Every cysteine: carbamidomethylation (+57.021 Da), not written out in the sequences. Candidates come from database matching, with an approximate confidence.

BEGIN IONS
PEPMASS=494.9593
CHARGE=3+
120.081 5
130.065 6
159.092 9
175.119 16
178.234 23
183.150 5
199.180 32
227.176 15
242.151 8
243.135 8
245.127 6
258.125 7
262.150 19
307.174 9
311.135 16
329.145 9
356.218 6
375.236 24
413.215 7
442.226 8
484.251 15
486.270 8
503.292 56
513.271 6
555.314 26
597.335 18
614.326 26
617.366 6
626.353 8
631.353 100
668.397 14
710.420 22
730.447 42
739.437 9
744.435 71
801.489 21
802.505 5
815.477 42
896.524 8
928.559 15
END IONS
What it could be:
- ILEAQLALQQLSR, probability 99%
Chemical formula: C65H115N19O20; Mass error: -0.3 ppm; Share of listed intensity explained: 71%; Bond coverage: 10 of 12; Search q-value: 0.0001; Source protein: DNA ligase 1 isoform X1 (LOC113501346, A0A7E5WDK9); Position in protein: 281-293; Species: Trichoplusia ni
Fragment assignments:
175.119  y1
262.150  y2
375.236  y3
503.292  y4
631.353  y5
744.435  y6
815.477  y7
928.559  y8
227.176  b2
356.218  b3
555.314  b5
668.397  b6
739.437  b7
245.127  y2-NH3
486.270  y4-NH3
614.326  y5-NH3
307.174  y5-H2O++
199.180  a2
242.151  internal-QL
243.135  internal-LE
311.135  internal-EAQ-H2O
329.145  internal-EAQ

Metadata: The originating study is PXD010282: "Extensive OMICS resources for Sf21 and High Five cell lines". Organisms in this study: Spodoptera frugiperda and Trichoplusia ni. Sample details: strain: High Five; material: cells; extract: tryptic peptides, high pH reversed-phase prefractionated; method: MaxQuant Andromeda peak list, HCD FTMS. Enzyme: trypsin. These are deconvoluted peaks, so an ion of higher charge, the precursor included, can appear at its 1+ m/z.